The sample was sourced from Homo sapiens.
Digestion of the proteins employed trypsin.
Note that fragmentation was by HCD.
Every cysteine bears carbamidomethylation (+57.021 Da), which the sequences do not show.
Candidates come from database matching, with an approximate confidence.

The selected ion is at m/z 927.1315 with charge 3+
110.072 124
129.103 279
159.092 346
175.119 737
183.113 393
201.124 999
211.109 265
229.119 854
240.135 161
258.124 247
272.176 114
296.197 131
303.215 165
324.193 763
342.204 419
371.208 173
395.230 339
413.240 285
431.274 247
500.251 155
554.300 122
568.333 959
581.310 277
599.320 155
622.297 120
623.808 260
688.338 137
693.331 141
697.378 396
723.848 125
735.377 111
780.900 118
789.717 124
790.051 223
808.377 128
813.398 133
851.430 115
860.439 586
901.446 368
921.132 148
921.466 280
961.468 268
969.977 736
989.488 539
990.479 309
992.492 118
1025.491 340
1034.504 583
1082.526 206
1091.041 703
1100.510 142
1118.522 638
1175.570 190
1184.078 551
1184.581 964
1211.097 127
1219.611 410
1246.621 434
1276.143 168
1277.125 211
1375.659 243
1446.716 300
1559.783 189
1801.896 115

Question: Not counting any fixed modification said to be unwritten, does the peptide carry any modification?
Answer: No, none to report.

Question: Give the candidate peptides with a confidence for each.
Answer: EVLAWLEHNQLAEKEEYEHQKR
How sure: 99%

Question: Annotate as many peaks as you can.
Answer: 175.119 is y1+ +R | 303.215 is y2+ +K | 431.274 is y3+ +Q | 568.333 is y4+ +H | 697.378 is y5+ +E | 860.439 is y6+ +Y | 989.488 is y7+ +E | 1118.522 is y8+ +E | 1246.621 is y9+ +K | 623.808 is y9++ | 1375.659 is y10+ +E | 688.338 is y10++ | 723.848 is y11++ +A | 1559.783 is y12+ +L | 1801.896 is y14+ +NQ | 901.446 is y14++ | 969.977 is y15++ +H | 1034.504 is y16++ +E | 1091.041 is y17++ +L | 1184.078 is y18++ +W | 1219.611 is y19++ +A | 813.398 is y19+++ | 1276.143 is y20++ +L | 229.119 is b2+ +EV | 342.204 is b3+ +L | 413.240 is b4+ +A | 599.320 is b5+ +W | 1100.510 is y8-H2O+ | 961.468 is y15-NH3++ | 1025.491 is y16-H2O++ | 1082.526 is y17-NH3++ | 1175.570 is y18-NH3++ | 1211.097 is y19-NH3++ | 211.109 is b2-H2O+ | 324.193 is b3-H2O+ | 395.230 is b4-H2O+ | 581.310 is b5-H2O+ | 201.124 is a2+ | 921.132 is parent-H2O+++ | 921.466 is parent-NH3+++ | 258.124 is AW internal | 371.208 is LAW internal | 500.251 is AWLE internal | 110.072 is imm. H | 159.092 is imm. W | 1184.581 is y18++ 13C